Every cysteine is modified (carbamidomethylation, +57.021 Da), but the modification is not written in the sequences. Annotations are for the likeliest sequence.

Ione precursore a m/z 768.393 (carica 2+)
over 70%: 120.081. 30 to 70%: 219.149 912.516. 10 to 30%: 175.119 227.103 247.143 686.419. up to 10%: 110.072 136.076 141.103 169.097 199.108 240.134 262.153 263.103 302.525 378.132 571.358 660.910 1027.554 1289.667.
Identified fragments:
| m/z | ion |
|---|---|
| 120.081 | imm. F |
| 175.119 | y1 |
| 199.108 | internal PT |
| 219.149 | a2 |
| 227.103 | internal PE |
| 247.143 | b2 |
| 262.153 | y2 |
| 263.103 | internal FD |
| 378.132 | internal FDD |
| 571.358 | y5-H2O |
| 686.419 | y6 |
| 912.516 | y8 |
| 1027.554 | y9 |
Candidate: FVFDDPEPTLLSR - 99%
Modifications: none | Cleavages seen: 6 of 12 | Neutral mass: 1534.771 Da | Order not fixed by the main ion series: F1-V2, F3-D4, P6-E7, P8-L11

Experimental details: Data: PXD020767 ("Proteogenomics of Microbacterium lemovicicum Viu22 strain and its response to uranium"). The sample was taken from Microbacterium sp. LEw-1055. Conditions of this sample: strain: Viu22. The peptides come from proteins digested with trypsin. What were the spectra measured on? Q Exactive HF.